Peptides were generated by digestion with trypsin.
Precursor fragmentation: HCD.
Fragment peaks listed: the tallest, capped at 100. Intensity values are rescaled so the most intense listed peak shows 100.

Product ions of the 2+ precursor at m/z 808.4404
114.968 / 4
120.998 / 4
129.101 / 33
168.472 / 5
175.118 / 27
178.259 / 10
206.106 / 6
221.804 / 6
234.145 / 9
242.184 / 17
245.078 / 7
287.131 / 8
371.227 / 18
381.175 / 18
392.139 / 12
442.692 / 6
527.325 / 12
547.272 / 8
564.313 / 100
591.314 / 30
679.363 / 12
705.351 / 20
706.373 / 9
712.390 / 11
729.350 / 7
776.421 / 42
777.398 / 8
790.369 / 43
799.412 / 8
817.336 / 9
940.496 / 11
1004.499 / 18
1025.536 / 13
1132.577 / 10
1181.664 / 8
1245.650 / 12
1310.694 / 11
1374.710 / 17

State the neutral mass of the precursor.
1614.866 Da, obtained as 2 × (m/z − 1.00728).

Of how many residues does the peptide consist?
The peptide has 14 residues.

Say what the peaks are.
y2 234.15
y3 381.18
y5 591.31
y6 705.35
y9 1004.50
y10 1132.58
y11 1245.65
y12 1374.71
b2 242.18
b3 371.23
y1-H2O 129.10
y7-CH4SO 712.39
y12-CH4SO 1310.69

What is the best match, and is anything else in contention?
LKELQDIANPIM[Oxidation]SK
P(correct): 99%
Also possible: none found

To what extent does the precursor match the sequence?
The calculated value is m/z 808.4398, and the resulting error is +0.7 ppm.

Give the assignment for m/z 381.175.
The m/z 381.175 peak is y3, meaning the last 3 residues (MSK), charge 1+.

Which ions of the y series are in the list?
y2, y3, y5, y6, y9, y10, y11 and y12.

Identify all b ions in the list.
b2 and b3.